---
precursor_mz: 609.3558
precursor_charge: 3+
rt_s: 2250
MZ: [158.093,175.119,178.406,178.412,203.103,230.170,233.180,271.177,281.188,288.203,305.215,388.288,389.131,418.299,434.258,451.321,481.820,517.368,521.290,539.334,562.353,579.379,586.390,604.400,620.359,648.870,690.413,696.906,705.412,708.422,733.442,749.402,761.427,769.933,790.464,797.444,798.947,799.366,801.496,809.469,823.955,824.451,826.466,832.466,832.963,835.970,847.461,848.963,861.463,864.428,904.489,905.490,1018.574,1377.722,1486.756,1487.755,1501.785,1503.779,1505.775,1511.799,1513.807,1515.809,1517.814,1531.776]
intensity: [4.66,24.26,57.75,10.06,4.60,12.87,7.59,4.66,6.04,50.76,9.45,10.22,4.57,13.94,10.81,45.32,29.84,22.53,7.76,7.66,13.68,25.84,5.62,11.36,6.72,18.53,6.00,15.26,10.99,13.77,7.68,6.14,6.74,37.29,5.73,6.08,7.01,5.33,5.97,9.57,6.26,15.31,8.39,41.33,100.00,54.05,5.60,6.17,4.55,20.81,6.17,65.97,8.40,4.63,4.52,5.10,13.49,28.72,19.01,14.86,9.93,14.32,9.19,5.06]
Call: [TMTpro]-ESVEDK[TMTpro]LELR
Reliability: near certain
Competing matches: none
Monoisotopic mass: 1825.0442 Da
Intensity explained: 27%
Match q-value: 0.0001
From protein: THO complex subunit 7 (THOC7, Q6I9Y2)
Precursor neutral mass: 1825.046 Da
Order taken from the database: none
What each peak is:
  175.119 y1 +R
  288.203 y2 +L
  481.820 y5^2 +K[TMTpro]LE
  539.334 y6^2 +D
  696.906 y9^2 +SVE
  434.258 b1 +[TMTpro]-E
  521.290 b2 +S
  620.359 b3 +V
  749.402 b4 +E
  864.428 b5 +D
  648.870 b6^2 +K[TMTpro]
  705.412 b7^2 +L
  769.933 b8^2 +E
  158.093 y1-NH3
  271.177 y2-NH3
  761.427 b8-NH3^2
  790.464 internal EDK[TMTpro]L
  305.215 cleaved tag

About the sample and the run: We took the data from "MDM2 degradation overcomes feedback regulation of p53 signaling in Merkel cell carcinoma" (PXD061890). The specimen is from Homo sapiens. Protein cleavage by trypsin. Instrument and fragmentation method: Orbitrap Fusion Lumos, HCD.